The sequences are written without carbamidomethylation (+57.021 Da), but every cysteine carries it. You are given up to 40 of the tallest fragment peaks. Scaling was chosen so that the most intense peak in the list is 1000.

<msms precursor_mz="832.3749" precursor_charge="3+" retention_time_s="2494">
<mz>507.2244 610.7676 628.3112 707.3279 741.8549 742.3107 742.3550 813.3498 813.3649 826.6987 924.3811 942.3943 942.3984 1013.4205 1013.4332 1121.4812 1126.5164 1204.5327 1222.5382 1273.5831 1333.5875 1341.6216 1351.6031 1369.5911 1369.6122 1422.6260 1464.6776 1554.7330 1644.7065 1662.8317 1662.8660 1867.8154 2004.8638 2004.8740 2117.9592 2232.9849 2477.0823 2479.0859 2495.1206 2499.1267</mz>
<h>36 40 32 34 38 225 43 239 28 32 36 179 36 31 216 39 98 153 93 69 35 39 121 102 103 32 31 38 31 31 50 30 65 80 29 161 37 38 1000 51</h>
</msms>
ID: YVDLHNESYTFLAEAGEEHDR (prob. 99%)
Theoretical neutral mass: 2494.1037 Da; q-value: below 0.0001; Neutral mass: 2494.103 Da; Stretches of unproven order: Y1-V2, E7-T10, G16-R21
Fragment annotation:
ion	m/z
prec	2495.1206
y7	813.3498
y6	742.3107
y9	1013.4332
y8	942.3943
y19	2232.9849
b10-H2O	1204.5327
b11-H2O	1351.6031
b11	1369.6122
y10	1126.5164
b10	1222.5382
y11	1273.5831
y17	2004.8638
b6	742.3550
a11	1341.6216
b12^2+	741.8549
y9^2+	507.2244
y8-H2O	924.3811
b5	628.3112
prec-NH3^3+	826.6987
b12-H2O	1464.6776
y16	1867.8154
y18	2117.9592

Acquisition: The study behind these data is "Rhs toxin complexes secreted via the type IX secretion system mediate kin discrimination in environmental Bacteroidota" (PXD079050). Sample species: Chryseobacterium nematophagum. Conditions of this sample: material: culture supernatant (secreted proteins); genotype: wild type; time: overnight culture; extract: TCA precipitation. Proteolysis was carried out with trypsin. Acquisition was done on timsTOF HT.